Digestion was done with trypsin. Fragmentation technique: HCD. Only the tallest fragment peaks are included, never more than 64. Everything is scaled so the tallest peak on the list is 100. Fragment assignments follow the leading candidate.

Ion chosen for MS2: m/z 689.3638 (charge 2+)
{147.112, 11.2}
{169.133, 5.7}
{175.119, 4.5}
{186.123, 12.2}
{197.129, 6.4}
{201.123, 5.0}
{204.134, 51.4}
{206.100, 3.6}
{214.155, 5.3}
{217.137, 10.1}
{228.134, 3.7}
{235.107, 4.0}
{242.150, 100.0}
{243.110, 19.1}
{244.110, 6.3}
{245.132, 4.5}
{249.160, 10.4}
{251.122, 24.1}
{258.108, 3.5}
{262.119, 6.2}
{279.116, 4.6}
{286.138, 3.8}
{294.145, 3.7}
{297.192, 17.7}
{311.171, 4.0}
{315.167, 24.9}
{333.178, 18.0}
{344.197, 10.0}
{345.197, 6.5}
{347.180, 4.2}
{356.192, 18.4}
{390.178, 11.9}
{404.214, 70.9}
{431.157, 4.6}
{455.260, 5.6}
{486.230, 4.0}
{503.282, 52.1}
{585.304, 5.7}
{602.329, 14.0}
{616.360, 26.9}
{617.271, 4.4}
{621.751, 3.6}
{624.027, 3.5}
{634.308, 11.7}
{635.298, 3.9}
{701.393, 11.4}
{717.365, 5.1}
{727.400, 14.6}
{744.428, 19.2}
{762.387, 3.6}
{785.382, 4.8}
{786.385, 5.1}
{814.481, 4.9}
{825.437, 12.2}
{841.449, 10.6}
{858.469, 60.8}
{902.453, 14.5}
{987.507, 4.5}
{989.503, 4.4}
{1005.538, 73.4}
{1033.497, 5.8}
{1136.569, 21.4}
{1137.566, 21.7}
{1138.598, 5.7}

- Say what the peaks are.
  y1 at 147.112 | y2 at 204.134 | y3 at 333.178 | y4 at 404.214 | y5 at 503.282 | y6 at 616.360 | y7 at 744.428 | y8 at 858.469 | y9 at 1005.538 | y10 at 1136.569 | b3 at 242.150 | b6 at 634.308 | y2-18 at 186.123 | y3-18 at 315.167 | y7-17 at 727.400 | y8-17 at 841.449 | b6-17 at 617.271 | a3 at 214.155 | internal LM-28 at 217.137 | internal NQ at 243.110 | internal LM at 245.132 | internal MF-28 at 251.122 | internal AEG at 258.108 | internal FN at 262.119 | internal MF at 279.116 | internal NQL at 356.192 | internal FNQ at 390.178 | internal NQLV at 455.260 | y10 13C at 1137.566

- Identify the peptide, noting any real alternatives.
  AGLMFNQLVAEGK
Conf.: high

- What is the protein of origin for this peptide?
  Urocanate hydratase (hutU, Q6MJM2, Bdellovibrio bacteriovorus), residues 418 to 430.

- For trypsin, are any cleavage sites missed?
  Zero.

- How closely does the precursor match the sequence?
  The mass error is +0.6 ppm, as the calculated m/z is 689.3634.